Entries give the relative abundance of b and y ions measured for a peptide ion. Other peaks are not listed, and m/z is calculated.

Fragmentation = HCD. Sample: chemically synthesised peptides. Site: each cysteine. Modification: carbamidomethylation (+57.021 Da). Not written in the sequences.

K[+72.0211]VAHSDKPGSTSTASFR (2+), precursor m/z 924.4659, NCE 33
175.119 (989) (y1), 300.192 (1082) (b2)
371.229 (1379) (b3), 409.219 (467) (y3)
480.257 (246) (y4), 508.288 (1798) (b4)
581.304 (178) (y5), 595.320 (889) (b5)
668.336 (372) (y6), 670.826 (403) (y13^2)
710.347 (1769) (b6), 739.355 (2242) (y14^2)
769.384 (414) (y7), 774.874 (1995) (y15^2)
824.408 (360) (y16^2), 838.442 (1705) (b7)
856.416 (345) (y8), 913.437 (811) (y9)
1010.490 (10000) (y10), 1138.585 (3320) (y11)
1253.612 (1942) (y12), 1340.644 (3447) (y13)
1477.703 (936) (y14), 1548.740 (961) (y15)
1673.813 (185) (b16)

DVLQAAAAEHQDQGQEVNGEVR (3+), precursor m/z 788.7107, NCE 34
175.119 (4746) (y1), 215.103 (10000) (b2)
274.187 (3101) (y2), 328.187 (2734) (b3)
403.230 (526) (y3), 456.245 (965) (b4)
460.251 (1654) (y4), 527.282 (1111) (b5)
574.294 (4304) (y5), 598.320 (562) (b6)
673.363 (3171) (y6), 748.348 (4895) (y13^2)
802.405 (2947) (y7), 812.869 (983) (y14^2)
848.388 (1332) (y15^2), 883.906 (2484) (y16^2)
919.425 (4290) (y17^2), 930.464 (1188) (y8)
954.943 (5254) (y18^2), 987.485 (4915) (y9)
1018.973 (1164) (y19^2), 1075.515 (1772) (y20^2)
1115.544 (3701) (y10), 1230.571 (5225) (y11)
1358.630 (4211) (y12), 1495.688 (1917) (y13)
1624.731 (632) (y14), 1695.768 (718) (y15)

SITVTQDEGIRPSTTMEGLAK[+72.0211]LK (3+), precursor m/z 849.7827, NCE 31
147.113 (2090) (y1), 201.123 (10000) (b2)
260.197 (1688) (y2), 302.171 (6318) (b3)
401.239 (335) (b4), 415.753 (61) (y7^2)
460.313 (1448) (y3), 481.273 (48) (y8^2)
502.287 (395) (b5), 531.350 (1039) (y4)
625.837 (71) (y11^2), 644.434 (239) (y5)
674.363 (89) (y12^2), 701.456 (1449) (y6)
743.381 (278) (b14^2), 745.373 (284) (b7)
752.414 (1361) (y13^2), 793.905 (39) (b15^2)
808.956 (622) (y14^2), 830.498 (797) (y7)
837.466 (1792) (y15^2), 874.415 (145) (b8)
901.988 (2590) (y16^2), 952.457 (62) (b18^2)
959.501 (2937) (y17^2), 961.539 (601) (y8)
1023.530 (3572) (y18^2), 1074.054 (9189) (y19^2)
1123.589 (2900) (y20^2), 1144.576 (137) (b21^2)
1163.634 (36) (y10), 1174.112 (5356) (y21^2)
1200.622 (259) (b11), 1250.666 (124) (y11)
1347.719 (897) (y12), 1384.707 (27) (b13)
1503.820 (70) (y13), 1673.925 (97) (y15)

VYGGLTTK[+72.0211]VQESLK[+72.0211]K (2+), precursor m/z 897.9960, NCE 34
147.113 (3813) (y1), 263.139 (4666) (b2)
320.160 (1520) (b3), 347.229 (10000) (y2)
377.182 (3088) (b4), 460.313 (2177) (y3)
490.266 (709) (b5), 547.345 (6309) (y4)
552.319 (538) (y8^2), 591.314 (505) (b6)
676.388 (4299) (y5), 804.446 (7842) (y6)
848.462 (427) (y14^2), 903.515 (8994) (y7)
1103.631 (5229) (y8), 1204.678 (6099) (y9)
1305.726 (8062) (y10), 1475.832 (1154) (y12)
1532.853 (3960) (y13)

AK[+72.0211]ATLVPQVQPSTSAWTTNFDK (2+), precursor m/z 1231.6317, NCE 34
147.113 (1218) (y1), 262.140 (1693) (y2)
272.160 (9390) (b2), 343.198 (5010) (b3)
444.245 (2378) (b4), 523.251 (2274) (y4)
557.329 (2443) (b5), 624.299 (2101) (y5)
656.398 (1566) (b6), 725.346 (2416) (y6)
982.463 (1586) (y8), 1069.495 (2074) (y9)
1354.627 (10000) (y12), 1482.686 (1982) (y13)
1581.754 (1440) (y14), 1806.866 (7344) (y16)

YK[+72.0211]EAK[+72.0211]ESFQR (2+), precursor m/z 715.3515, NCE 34
175.119 (1775) (y1), 303.178 (409) (y2)
364.187 (2766) (b2), 450.246 (397) (y3)
493.229 (1305) (b3), 537.278 (1836) (y4)
564.266 (308) (b4), 633.820 (339) (y9^2)
666.321 (2252) (y5), 866.437 (2349) (y6)
937.474 (5015) (y7), 1066.516 (10000) (y8)
1266.632 (1271) (y9)

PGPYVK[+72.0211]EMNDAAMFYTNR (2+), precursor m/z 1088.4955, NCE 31
175.119 (9272) (y1), 289.162 (214) (y2)
415.198 (2493) (b4), 514.266 (10000) (b5)
553.273 (4485) (y4), 700.341 (3760) (y5)
714.382 (1215) (b6), 831.382 (733) (y6)
831.866 (817) (y13^2), 902.419 (2119) (y7)
973.456 (5381) (y8), 1011.458 (2678) (y16^2)
1039.969 (776) (y17^2), 1203.535 (2920) (b10)
1333.566 (4768) (y11), 1462.609 (3679) (y12)
1662.725 (2922) (y13), 1924.857 (938) (y15)